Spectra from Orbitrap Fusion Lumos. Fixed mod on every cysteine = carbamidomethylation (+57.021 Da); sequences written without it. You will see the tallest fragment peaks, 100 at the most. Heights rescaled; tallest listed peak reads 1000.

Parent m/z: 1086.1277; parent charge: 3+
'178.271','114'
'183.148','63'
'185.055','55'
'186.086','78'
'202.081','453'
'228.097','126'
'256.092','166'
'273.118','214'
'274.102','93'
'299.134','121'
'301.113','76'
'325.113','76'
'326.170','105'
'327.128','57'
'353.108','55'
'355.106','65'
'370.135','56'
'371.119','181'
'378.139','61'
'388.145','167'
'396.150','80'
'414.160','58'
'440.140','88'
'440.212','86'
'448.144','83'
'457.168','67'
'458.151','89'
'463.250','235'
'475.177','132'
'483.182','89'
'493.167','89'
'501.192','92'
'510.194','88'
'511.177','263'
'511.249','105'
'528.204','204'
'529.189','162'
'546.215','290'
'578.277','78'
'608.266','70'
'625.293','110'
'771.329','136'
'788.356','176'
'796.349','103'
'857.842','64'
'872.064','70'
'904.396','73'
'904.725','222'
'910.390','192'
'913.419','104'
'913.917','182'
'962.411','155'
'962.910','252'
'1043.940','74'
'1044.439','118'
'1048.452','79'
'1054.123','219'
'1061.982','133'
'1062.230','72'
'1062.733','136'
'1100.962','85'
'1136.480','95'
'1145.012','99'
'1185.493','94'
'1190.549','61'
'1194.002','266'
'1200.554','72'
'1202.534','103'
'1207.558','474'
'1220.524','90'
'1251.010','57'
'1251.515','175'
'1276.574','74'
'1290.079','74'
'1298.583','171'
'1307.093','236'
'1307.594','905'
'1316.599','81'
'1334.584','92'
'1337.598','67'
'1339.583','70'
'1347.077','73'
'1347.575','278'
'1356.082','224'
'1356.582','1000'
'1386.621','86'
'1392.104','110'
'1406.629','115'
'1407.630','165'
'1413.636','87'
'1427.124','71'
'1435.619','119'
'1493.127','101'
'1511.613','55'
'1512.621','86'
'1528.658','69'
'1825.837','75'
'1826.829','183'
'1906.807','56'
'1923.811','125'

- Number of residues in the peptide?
  30 residues in total.

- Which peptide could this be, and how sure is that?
  SNADSAPLDNANYPLSDHS[Phospho]PSLNSMDNTTK, probability 0.95

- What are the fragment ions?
  185.055 -> b2-NH3, 186.086 -> internal-NA, 202.081 -> b2, 256.092 -> b3-NH3, 273.118 -> b3, 274.102 -> internal-ADS, 301.113 -> internal-NAD, 326.170 -> internal-PLD, 370.135 -> b4-H2O, 371.119 -> b4-NH3, 388.145 -> b4, 440.212 -> internal-PLDN, 448.144 -> internal-NSMD, 457.168 -> b5-H2O, 458.151 -> b5-NH3, 463.250 -> y4, 475.177 -> b5, 511.249 -> internal-PLDNA, 528.204 -> b6-H2O, 529.189 -> b6-NH3, 546.215 -> b6, 578.277 -> y5, 625.293 -> internal-PLDNAN, 796.349 -> y7, 910.390 -> y8, 913.419 -> y17-H3PO4(2+), 913.917 -> y17-H3PO4(2+) iso1, 962.411 -> y17(2+), 962.910 -> y17(2+) iso1, 1043.940 -> y18(2+), 1044.439 -> y18(2+) iso1, 1100.962 -> y19(2+), 1136.480 -> y20(2+), 1207.558 -> y11, 1251.010 -> y22(2+), 1276.574 -> y12-H3PO4, 1307.093 -> y24-H3PO4(2+), 1347.077 -> y24-H2O(2+), 1347.575 -> y24-NH3(2+), 1356.082 -> y24(2+), 1511.613 -> y13, 1512.621 -> y13 iso1, 1528.658 -> y14-H3PO4, 1825.837 -> y17-H3PO4, 1923.811 -> y17

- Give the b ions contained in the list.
  b2, b3, b4, b5 and b6.

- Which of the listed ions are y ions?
  y4, y5, y7, y8, y11, y13, y17, y18, y19, y20, y22 and y24.

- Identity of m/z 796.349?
  For m/z 796.349, the assignment is y7: the last 7 residues (SMDNTTK), charge 1+.